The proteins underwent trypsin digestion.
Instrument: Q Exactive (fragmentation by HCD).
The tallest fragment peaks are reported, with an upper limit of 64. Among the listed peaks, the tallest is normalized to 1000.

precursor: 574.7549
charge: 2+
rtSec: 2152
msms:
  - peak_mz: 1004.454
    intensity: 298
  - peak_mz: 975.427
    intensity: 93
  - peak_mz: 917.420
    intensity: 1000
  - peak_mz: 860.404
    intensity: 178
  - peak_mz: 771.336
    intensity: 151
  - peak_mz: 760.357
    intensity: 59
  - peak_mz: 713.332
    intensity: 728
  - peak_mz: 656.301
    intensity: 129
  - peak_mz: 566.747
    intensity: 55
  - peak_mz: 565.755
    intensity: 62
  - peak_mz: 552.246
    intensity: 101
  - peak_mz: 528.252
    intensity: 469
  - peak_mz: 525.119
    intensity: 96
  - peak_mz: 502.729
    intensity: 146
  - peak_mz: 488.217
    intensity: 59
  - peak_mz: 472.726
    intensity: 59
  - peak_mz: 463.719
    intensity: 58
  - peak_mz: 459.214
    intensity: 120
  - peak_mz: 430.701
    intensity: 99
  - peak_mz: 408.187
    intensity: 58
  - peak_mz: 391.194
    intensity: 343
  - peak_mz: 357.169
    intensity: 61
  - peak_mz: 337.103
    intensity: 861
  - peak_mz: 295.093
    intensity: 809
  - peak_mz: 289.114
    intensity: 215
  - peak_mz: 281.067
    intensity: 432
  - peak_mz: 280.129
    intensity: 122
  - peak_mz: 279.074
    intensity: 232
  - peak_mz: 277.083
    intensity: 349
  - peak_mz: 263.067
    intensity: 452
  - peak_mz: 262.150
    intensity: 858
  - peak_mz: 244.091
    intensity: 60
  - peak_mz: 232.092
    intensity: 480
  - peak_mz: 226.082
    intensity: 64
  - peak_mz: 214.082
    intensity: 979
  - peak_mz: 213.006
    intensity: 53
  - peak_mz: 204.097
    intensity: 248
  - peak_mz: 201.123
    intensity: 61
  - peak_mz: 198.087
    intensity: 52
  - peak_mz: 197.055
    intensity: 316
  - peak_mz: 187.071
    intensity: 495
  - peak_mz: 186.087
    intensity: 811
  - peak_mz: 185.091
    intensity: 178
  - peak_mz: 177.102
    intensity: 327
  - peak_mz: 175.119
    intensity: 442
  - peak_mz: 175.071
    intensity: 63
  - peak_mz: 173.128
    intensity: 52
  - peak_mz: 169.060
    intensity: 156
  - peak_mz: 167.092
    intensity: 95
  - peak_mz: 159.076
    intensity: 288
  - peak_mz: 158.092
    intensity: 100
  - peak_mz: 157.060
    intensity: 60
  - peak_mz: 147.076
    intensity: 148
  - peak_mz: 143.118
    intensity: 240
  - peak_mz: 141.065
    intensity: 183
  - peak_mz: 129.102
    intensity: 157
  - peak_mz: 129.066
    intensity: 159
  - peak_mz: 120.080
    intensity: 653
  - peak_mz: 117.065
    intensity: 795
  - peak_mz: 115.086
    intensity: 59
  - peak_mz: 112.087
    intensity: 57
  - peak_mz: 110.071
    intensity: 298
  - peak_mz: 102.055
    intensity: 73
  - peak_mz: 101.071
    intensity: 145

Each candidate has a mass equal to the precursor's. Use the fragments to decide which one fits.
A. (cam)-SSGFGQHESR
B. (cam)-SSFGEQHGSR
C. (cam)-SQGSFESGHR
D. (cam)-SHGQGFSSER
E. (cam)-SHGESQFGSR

A, which is (cam)-SSGFGQHESR.

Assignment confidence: 85%
Labelled peaks:
175.12	y1
262.15	y2
391.19	y3
528.25	y4
713.33	y6
357.17	y6^2
860.40	y7
430.70	y7^2
917.42	y8
459.21	y8^2
1004.45	y9
502.73	y9^2
232.09	b2
289.11	b3
158.09	y1-NH3
214.08	b2-H2O
117.07	a1
204.10	a2
565.76	prec-H2O^2
186.09	int. GQ
101.07	imm. Q
102.06	imm. E
110.07	imm. H
112.09	imm. R-NH3
120.08	imm. F